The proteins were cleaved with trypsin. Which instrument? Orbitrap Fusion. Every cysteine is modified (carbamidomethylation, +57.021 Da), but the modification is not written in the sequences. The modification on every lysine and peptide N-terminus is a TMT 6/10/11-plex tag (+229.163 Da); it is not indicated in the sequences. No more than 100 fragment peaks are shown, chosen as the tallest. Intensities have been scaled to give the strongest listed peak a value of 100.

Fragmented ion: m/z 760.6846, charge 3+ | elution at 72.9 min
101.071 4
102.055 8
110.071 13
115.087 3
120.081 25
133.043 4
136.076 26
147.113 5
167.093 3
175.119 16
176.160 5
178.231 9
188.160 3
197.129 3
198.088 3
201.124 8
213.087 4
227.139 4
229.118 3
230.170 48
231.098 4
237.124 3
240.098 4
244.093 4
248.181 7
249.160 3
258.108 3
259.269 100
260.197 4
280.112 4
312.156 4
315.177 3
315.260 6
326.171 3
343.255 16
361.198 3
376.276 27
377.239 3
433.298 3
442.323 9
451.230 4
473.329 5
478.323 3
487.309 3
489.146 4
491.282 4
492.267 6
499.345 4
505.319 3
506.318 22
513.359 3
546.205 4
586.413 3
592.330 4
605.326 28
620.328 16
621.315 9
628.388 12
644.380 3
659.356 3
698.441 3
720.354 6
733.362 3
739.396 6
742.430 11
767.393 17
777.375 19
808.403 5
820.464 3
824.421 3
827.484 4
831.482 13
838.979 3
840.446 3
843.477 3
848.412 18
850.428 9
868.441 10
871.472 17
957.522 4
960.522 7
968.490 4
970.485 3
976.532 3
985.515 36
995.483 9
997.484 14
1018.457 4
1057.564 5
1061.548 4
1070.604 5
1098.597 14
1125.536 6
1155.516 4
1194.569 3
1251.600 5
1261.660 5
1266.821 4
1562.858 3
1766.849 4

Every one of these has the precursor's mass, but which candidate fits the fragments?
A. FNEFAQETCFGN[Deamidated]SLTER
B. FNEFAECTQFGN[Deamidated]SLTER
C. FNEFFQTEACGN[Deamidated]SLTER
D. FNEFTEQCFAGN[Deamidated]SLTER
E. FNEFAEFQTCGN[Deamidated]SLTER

D fits best. b and y ions with a match: 8 for A, 8 for B, 8 for C, 14 for D and 8 for E.

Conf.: almost certain
Assignments: 230.170 [cleaved tag], 605.326 [y5], 120.081 [F immonium], 777.375 [y7], 848.412 [y8], 767.393 [b4], 175.119 [y1], 620.328 [b3], 997.484 [b6], 868.441 [b5], 995.483 [y9], 850.428 [b5-H2O], 102.055 [E immonium], 1125.536 [b7], 739.396 [a4], 720.354 [y6], 592.330 [a3], 1155.516 [y10], 101.071 [Q immonium], 244.093 [int AGN[Deamidated]], 133.043 [C(cam) immonium], 491.282 [b2], 377.239 [b1], 840.446 [a5]